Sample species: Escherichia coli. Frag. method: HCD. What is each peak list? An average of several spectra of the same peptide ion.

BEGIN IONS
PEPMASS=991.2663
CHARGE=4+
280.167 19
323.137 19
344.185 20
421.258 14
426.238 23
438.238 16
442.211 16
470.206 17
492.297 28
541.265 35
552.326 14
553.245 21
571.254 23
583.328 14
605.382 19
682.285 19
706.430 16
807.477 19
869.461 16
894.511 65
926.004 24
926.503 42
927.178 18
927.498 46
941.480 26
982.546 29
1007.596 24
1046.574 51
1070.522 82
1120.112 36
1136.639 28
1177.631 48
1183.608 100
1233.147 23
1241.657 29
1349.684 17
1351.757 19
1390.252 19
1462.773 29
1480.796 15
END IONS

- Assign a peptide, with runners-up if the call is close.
  1. Q[Gln->pyro-Glu]PNFTEKLELPSLQDFGALLEEQSKEISTTIAFVR (confident)

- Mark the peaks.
  421.258 (y(3)); 492.297 (y(4)); 605.382 (y(5)); 706.430 (y(6)); 807.477 (y(7)); 894.511 (y(8)); 1007.596 (y(9)); 1136.639 (y(10)); 1351.757 (y(12)); 869.461 (y(15)^2+); 926.004 (y(16)^2+); 982.546 (y(17)^2+); 1046.574 (y(19)^2+); 1120.112 (y(20)^2+); 1241.657 (y(22)^2+); 1390.252 (y(25)^2+); 323.137 (b(3)); 470.206 (b(4)); 571.254 (b(5)); 941.480 (b(8)); 1070.522 (b(9)); 1183.608 (b(10)); 1349.684 (b(24)^2+); 553.245 (b(5)-H2O); 682.285 (b(6)-H2O); 1462.773 (b(13)-H2O); 442.211 (a(4)); 426.238 (internal-PSLQ); 541.265 (internal-PSLQD); 926.503 (y(16)^2+ 13C)

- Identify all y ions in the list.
  y3, y4, y5, y6, y7, y8, y9, y10, y12, y15, y16, y17, y19, y20, y22 and y25.

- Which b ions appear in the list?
  b3, b4, b5, b8, b9, b10 and b24.